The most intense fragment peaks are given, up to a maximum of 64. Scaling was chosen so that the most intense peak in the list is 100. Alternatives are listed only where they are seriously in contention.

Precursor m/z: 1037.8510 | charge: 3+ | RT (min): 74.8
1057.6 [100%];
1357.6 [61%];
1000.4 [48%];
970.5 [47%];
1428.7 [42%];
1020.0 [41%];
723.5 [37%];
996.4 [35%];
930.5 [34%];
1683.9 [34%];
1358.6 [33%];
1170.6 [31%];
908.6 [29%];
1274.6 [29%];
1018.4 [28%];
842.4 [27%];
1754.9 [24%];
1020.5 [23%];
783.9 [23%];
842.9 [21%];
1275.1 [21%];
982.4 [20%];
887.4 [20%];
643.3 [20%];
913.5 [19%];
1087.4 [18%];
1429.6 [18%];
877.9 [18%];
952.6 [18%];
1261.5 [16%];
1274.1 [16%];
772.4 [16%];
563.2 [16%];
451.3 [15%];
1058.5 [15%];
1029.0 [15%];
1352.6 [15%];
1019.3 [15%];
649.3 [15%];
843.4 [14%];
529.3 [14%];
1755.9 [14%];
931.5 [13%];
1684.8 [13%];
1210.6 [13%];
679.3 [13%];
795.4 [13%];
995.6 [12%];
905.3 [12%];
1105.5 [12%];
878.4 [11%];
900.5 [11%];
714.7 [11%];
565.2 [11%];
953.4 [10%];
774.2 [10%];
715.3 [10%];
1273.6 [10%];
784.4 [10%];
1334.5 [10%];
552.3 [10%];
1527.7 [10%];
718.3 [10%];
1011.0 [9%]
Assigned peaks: 529.3 [y4], 563.2 [b2-H2O], 643.3 [y5], 679.3 [y13²⁺], 714.7 [y14²⁺], 772.4 [y6], 795.4 [b4], 842.4 [b13²⁺], 877.9 [b14²⁺], 908.6 [b5], 930.5 [y8], 931.5 [y8 13C], 995.6 [b6], 1170.6 [b21²⁺], 1210.6 [b8], 1357.6 [y13], 1358.6 [y13 13C], 1428.7 [y14], 1429.6 [y14 13C], 1527.7 [y15], 1683.9 [b13], 1684.8 [b13 13C], 1754.9 [b14], 1755.9 [b14 13C]
Proposed sequence: [TMTpro]-EM[Oxidation]TLLSSQSSSLVAPSGSVSAENPEQR
Certainty: 90%
Competing matches: none found
Molecular formula: C122[13C]7H216N34[15N]2O50S; Calculated mass: 3110.5362 Da; Mass error: -1.6 ppm; Backbone bonds with an ion: 11 of 26; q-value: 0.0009; Source protein: Dynamin-binding protein (DNMBP, Q6XZF7); Position in protein: 754-780; Order taken from the database: E1-L4, S7-Q8, S9-L12, P15-V19, S20-A21, P24-R27

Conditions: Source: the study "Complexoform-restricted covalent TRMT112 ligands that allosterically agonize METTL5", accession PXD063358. Organism: Homo sapiens. Digestion: trypsin. Note that fragmentation was by CID. Low-resolution MS/MS; allow 0.5 m/z on fragment masses.